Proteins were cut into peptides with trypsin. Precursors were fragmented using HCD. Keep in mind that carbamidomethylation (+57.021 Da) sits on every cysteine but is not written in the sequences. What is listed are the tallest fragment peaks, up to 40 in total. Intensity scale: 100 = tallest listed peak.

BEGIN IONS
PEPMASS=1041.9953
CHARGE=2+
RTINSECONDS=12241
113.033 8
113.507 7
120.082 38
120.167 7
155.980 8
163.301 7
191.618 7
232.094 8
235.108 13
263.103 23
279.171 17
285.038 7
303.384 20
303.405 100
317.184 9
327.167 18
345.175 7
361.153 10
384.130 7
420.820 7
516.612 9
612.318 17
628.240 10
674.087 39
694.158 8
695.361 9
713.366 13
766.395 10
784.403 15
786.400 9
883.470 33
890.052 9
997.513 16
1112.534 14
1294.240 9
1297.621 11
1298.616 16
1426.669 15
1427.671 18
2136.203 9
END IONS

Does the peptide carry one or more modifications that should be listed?
Negative.

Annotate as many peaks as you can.
279.171: y2+, 263.103: b2+, 612.318: b5+, 713.366: b6+, 784.403: b7+, 883.470: b8+, 997.513: b9+, 1112.534: b10+, 1297.621: b12+, 1426.669: b13+, 695.361: b6-H2O+, 766.395: b7-H2O+, 235.108: a2+, 232.094: int(SGS), 120.082: immonium F, 1298.616: b12+ iso1, 1427.671: b13+ iso1

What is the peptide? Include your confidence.
DFVLHTAVNDGQEFSGSIF
Conf.: 0.99
Next best: none in contention

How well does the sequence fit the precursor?
The deviation from the calculated m/z of 1041.9920 is +3.2 ppm.